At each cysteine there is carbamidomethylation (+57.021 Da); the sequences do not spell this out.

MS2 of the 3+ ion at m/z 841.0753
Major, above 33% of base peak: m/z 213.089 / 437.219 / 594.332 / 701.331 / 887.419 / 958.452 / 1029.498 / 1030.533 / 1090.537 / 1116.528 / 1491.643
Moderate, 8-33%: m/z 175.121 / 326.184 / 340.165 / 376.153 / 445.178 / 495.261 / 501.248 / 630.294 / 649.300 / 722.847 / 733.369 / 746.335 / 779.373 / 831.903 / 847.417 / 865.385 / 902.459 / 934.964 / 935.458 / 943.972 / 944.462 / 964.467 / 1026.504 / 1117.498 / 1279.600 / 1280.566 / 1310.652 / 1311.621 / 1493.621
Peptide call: VPAPTGAPPGGQPDYSAAWAEYYR
Match confidence: high, 90%
Mods: none; Theoretical neutral mass: 2520.1710 Da; Source protein: Far upstream element-binding protein 1 (FUBP1, Q96AE4); Precursor neutral mass: 2520.204 Da
Fragment matches:
  175.121 y(1)
  501.248 y(3)
  630.294 y(4)
  701.331 y(5)
  887.419 y(6)
  958.452 y(7)
  1029.498 y(8)
  1116.528 y(9)
  1279.600 y(10)
  1491.643 y(12)
  746.335 y(12)²⁺
  594.332 b(7)
  902.459 b(11)
  1030.533 b(12)
  213.089 internal-PD
  340.165 internal-PGGQ
  376.153 internal-PDY
  437.219 internal-PPGGQ
  495.261 internal-PAPTGA

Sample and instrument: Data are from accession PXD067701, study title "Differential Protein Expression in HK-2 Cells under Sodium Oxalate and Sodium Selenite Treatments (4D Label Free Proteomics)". The material is from Homo sapiens. Experimental condition: strain: HK-2; material: cells. enzyme=trypsin. Run on Q Exactive, fragmented with HCD.